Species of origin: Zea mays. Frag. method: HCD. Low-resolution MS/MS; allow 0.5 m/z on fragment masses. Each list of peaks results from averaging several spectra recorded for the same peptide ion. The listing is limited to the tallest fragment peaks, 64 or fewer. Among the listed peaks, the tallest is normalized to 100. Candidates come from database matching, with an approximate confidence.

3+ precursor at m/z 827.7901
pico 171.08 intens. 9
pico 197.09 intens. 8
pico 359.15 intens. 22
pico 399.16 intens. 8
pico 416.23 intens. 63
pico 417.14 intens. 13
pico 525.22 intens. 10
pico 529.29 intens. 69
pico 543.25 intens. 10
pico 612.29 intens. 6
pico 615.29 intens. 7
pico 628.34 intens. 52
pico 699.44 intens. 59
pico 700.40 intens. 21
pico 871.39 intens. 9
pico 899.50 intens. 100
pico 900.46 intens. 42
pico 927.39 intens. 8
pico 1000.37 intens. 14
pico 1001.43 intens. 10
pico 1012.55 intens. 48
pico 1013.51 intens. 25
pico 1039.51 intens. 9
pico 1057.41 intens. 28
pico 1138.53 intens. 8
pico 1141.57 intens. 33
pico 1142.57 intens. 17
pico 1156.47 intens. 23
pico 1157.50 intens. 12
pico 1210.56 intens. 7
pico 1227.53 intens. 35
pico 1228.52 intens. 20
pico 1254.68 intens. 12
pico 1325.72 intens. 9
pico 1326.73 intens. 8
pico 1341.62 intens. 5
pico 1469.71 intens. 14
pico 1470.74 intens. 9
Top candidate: LGASTIEAQEGVALEIAEAVIGALR
Match probability: 99%
Calculated mass: 2480.3486 Da
Explained intensity: 96%
Bond coverage: 15 of 24
Peak annotations:
- 359.15: y3 +ALR
- 416.23: y4 +G
- 529.29: y5 +I
- 628.34: y6 +V
- 699.44: y7 +A
- 899.50: y9 +AE
- 1012.55: y10 +I
- 1141.57: y11 +E
- 1254.68: y12 +L
- 1325.72: y13 +A
- 171.08: b2 +LG
- 543.25: b6
- 871.39: b9 +EAQ
- 1000.37: b10 +E
- 1057.41: b11 +G
- 1227.53: b13 +VA
- 1469.71: b15 +LE
- 927.39: b19^2
- 399.16: y4-NH3
- 525.22: b6-H2O
- 1039.51: b11-H2O
- 1138.53: b12-H2O
- 1210.56: b13-NH3
- 1156.47: b12 or y23^2
- 417.14: y4+i
- 700.40: y7+i
- 900.46: y9+i
- 1001.43: b10+i
- 1013.51: y10+i
- 1142.57: y11+i
- 1228.52: b13+i
- 1326.73: y13+i
- 1470.74: b15+i